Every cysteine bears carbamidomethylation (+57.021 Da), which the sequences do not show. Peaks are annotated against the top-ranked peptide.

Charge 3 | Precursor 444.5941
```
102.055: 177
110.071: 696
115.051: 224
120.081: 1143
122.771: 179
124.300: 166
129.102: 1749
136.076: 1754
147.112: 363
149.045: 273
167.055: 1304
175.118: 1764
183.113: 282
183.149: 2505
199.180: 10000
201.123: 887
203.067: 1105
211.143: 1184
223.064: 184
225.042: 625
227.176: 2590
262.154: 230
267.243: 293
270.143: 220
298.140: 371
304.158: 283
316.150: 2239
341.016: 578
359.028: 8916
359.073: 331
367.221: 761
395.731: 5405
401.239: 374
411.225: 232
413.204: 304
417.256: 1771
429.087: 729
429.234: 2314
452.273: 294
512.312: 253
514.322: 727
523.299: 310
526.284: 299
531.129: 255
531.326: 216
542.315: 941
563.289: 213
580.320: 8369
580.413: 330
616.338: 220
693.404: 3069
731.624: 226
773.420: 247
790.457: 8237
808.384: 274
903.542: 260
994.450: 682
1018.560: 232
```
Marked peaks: immonium Y (136.076); y1+ (175.118); internal IS-H2O (183.113); internal LP-CO (183.149); a2+ (199.180); internal IS (201.123); internal SD (203.067); internal LP (211.143); b2+ (227.176); internal ISD-H2O (298.140); internal ISD (316.150); y5++ (395.731); a4+ (401.239); b4-H2O+ (411.225); internal SDLP (413.204); y2+ (417.256); b4+ (429.234); y6++ (452.273); a5+ (514.322); b5+ (542.315); y3-NH3+ (563.289); y3+ (580.320); y4+ (693.404); y5+ (790.457); y6+ (903.542); y7+ (1018.560)
Proposed peptides:
1. LISDLPIYK[+114.0429]R (confidence 50%)
2. LISDLPLYK[+114.0429]R (confidence 50%)
Observed mass: 1330.760 Da

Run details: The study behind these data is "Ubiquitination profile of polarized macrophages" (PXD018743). Material from Mus musculus was analysed. Sample conditions: material: macrophages; treatment: lipopolysaccharide; extract: K-ε-GG ubiquitin remnant peptide enrichment. The proteins had been digested by trypsin. Instrument used: Q Exactive. Fragmentation used: HCD.